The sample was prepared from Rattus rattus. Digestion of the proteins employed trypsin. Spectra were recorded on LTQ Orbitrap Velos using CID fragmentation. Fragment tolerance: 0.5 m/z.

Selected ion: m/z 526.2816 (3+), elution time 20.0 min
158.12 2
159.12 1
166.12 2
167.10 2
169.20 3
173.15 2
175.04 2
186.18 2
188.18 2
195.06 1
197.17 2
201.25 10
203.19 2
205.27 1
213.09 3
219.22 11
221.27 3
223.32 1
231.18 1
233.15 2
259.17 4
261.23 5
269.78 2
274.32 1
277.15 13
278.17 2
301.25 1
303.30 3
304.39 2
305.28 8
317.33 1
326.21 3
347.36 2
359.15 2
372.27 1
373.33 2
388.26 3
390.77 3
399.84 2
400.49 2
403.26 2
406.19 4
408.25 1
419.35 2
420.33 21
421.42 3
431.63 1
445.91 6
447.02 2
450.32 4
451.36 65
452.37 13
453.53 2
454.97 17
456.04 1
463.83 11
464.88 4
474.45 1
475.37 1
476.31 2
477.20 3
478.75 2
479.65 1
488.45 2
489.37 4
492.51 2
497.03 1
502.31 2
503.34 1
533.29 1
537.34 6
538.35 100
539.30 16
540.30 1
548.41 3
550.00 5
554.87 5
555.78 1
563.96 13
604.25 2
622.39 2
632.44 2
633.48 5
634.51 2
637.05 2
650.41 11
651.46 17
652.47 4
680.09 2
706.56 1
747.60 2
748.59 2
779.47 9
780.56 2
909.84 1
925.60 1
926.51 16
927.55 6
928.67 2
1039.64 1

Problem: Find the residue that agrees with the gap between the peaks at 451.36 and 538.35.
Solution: Peak-to-peak difference 86.99; matches serine (S), residue mass 87.03.

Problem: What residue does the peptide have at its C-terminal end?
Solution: Lysine, symbol K.

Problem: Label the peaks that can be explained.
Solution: y1 +K(itraq8) (451.36) | y2 +S (538.35) | y2^2 (269.78) | y3 +L (651.46) | b1 +(itraq8)-D (420.33) | b3 +TE (650.41) | b4 +E (779.47) | b5 +M(ox) (926.51) | b5^2 (463.83) | b7^2 +LS (563.96) | y3-18 (633.48) | b5-18^2 (454.97) | b7-18^2 (554.87) | a3 (622.39) | b1 M+1 (421.42) | y1 M+1 (452.37) | y2 M+1 (539.30) | y3-18 M+1 (634.51) | y3 M+1 (652.47) | b4 M+1 (780.56)

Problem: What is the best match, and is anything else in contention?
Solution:
1. (itraq8)-DTEEM(ox)LSK(itraq8) | near certain

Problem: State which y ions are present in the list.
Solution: y1, y2 and y3.

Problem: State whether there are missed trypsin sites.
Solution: Count: 0.

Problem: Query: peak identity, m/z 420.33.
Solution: Identity of m/z 420.33: b1 - the first residue (D), charge 1+.

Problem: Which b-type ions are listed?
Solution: b1, b3, b4, b5 and b7.